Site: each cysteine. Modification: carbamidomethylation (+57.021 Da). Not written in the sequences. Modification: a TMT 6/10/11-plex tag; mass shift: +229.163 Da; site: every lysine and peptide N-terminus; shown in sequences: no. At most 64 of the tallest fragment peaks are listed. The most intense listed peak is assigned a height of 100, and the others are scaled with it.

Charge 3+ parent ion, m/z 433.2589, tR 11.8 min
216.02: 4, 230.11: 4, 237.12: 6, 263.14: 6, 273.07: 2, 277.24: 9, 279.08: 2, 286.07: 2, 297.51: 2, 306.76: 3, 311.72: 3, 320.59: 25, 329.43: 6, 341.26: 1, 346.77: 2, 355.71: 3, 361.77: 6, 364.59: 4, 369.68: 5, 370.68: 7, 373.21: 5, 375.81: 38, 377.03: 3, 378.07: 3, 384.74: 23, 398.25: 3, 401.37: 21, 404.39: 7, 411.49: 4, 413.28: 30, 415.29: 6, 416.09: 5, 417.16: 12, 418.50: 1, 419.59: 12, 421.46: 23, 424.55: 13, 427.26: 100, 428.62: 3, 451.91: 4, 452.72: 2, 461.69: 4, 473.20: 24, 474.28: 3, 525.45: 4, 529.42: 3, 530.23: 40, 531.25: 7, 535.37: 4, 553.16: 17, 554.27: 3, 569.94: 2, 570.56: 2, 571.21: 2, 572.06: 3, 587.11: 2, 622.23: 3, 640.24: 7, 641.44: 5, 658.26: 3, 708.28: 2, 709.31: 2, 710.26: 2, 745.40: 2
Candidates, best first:
1. VSHSQGPK (99%)
Molecular formula: C51[13C]8H98N14[15N]2O16; Calculated mass: 1296.7556 Da; Precursor error: -0.5 ppm; Matched intensity: 60%; Cleavages seen: 5 of 7; Order taken from the database: V1-H3
Marked peaks: 473.20 -> y2, 530.23 -> y3, 658.26 -> y4, 373.21 -> y5²⁺, 553.16 -> b3, 277.24 -> b3²⁺, 640.24 -> b4, 320.59 -> b4²⁺, 384.74 -> b5²⁺, 413.28 -> b6²⁺, 461.69 -> b7²⁺, 622.23 -> b4-H2O, 375.81 -> b5-H2O²⁺, 427.26 -> p-H2O³⁺, 474.28 -> y2 iso1, 531.25 -> y3 iso1, 554.27 -> b3 iso1

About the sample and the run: Species in the dataset: Homo sapiens and Mus musculus. Urea lysis, reduction/alkylation, methanol-chloroform precipitation, LysC/trypsin digestion, TMT10-plex labelling, basic-pH reversed-phase fractionation (12 fractions), nanoLC C18 with SPS-MS3 on an Orbitrap Fusion. The sample: material: hippocampus; tmt channels: Ubqln2 knockout and wild type littermates mixed; method: TMT10-plex SPS-MS3, Orbitrap Fusion; fraction: 7. The proteins underwent trypsin digestion. Spectra were acquired by CID fragmentation. MS2 resolution: low (0.5 m/z tolerance).